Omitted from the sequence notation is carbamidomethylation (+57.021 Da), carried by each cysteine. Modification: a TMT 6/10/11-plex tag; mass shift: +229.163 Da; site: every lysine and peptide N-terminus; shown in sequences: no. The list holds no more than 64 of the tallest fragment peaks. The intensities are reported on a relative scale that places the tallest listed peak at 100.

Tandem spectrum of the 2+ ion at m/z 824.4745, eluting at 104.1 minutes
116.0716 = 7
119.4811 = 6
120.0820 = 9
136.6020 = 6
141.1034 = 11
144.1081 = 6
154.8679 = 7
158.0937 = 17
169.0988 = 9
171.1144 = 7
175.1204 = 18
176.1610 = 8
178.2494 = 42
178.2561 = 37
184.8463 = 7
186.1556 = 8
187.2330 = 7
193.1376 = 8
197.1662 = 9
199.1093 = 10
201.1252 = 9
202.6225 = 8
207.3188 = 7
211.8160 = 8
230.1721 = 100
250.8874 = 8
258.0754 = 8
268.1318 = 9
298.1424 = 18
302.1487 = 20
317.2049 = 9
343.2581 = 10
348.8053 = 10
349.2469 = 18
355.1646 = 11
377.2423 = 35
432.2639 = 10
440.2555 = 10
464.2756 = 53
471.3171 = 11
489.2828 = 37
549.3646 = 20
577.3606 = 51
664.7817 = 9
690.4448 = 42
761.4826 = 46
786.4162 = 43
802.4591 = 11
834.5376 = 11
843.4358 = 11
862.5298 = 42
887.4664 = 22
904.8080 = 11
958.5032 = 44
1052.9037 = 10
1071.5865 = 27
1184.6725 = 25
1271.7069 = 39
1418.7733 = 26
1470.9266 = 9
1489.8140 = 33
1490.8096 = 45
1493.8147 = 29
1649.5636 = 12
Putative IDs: {"FSLLATPAEGLSGR": "99%"}
PTMs: only the fixed ones; Precursor mass error: +9.1 ppm; Share of listed intensity explained: 64%; Cleavages seen: 9 of 13; Protein: Anaerobic ribonucleoside-triphosphate reductase (Dhaf_0351, B8G1P5); Location: 612-625; Organism: Desulfitobacterium hafniense; Neutral mass: 1646.934 Da; Order taken from the database: P7-E9, L11-G13
Peak labels: 175.1204 y1+, 432.2639 y4+, 489.2828 y5+, 786.4162 y8+, 887.4664 y9+, 958.5032 y10+, 1071.5865 y11+, 1184.6725 y12+, 1271.7069 y13+, 377.2423 b1+, 464.2756 b2+, 577.3606 b3+, 690.4448 b4+, 761.4826 b5+, 862.5298 b6+, 158.0937 y1-NH3+, 302.1487 y3-NH3+, 349.2469 a1+, 549.3646 a3+, 834.5376 a6+, 141.1034 int PA-CO, 169.0988 int PA, 171.1144 int GL, 199.1093 int TP, 201.1252 int SL, 298.1424 int PAE, 355.1646 int PAEG, 120.0820 imm F, 230.1721 intact tag

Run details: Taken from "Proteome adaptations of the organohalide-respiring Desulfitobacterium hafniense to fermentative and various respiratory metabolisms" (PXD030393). The sample was prepared from Desulfitobacterium hafniense DCB-2. Recorded for this sample: strain: DCB-2; material: cells; extract: OFF-Gel peptide fraction; fraction: 06. The protease here was trypsin. Fragmentation by HCD; spectra measured on Orbitrap Fusion Lumos.